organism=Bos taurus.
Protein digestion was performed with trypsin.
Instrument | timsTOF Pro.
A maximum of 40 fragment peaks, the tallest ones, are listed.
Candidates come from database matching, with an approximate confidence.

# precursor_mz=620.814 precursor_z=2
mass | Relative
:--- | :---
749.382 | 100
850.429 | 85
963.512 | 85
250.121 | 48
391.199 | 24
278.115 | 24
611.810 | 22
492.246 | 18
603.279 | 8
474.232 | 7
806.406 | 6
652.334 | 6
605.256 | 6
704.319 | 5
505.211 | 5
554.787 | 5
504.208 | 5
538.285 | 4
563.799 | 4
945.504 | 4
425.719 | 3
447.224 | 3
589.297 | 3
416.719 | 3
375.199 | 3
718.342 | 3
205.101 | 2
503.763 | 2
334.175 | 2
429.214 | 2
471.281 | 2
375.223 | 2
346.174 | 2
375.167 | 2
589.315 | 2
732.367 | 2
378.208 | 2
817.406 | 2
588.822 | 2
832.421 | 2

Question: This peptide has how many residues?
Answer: The peptide is 10 residues long.

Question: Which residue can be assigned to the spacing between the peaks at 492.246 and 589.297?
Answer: They sit 97.051 apart, and that matches proline (P) (residue mass 97.053).

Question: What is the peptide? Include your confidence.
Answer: (cam)-GYLTPNYEVK - 0.85

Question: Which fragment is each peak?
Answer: 749.382 y6, 850.429 y7, 963.512 y8, 250.121 a2, 391.199 b3, 278.115 b2, 611.810 precursor-H2O^2+, 492.246 b4, 603.279 internal PNYEV, 474.232 b4-H2O, 652.334 y5, 554.787 y9-H2O^2+, 504.208 internal PNYE, 538.285 y4, 563.799 y9^2+, 945.504 y8-H2O, 425.719 y7^2+, 589.297 b5, 416.719 y7-H2O^2+, 375.199 y6^2+, 375.223 y3, 375.167 internal PNY, 732.367 y6-NH3, 832.421 y7-H2O

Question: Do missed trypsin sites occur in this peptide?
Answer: No missed sites.

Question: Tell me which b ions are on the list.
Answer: b2, b3, b4 and b5.

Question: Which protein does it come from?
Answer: Peptidoglycan recognition protein 1 (PGLYRP1, Q8SPP7), residues 153 to 162.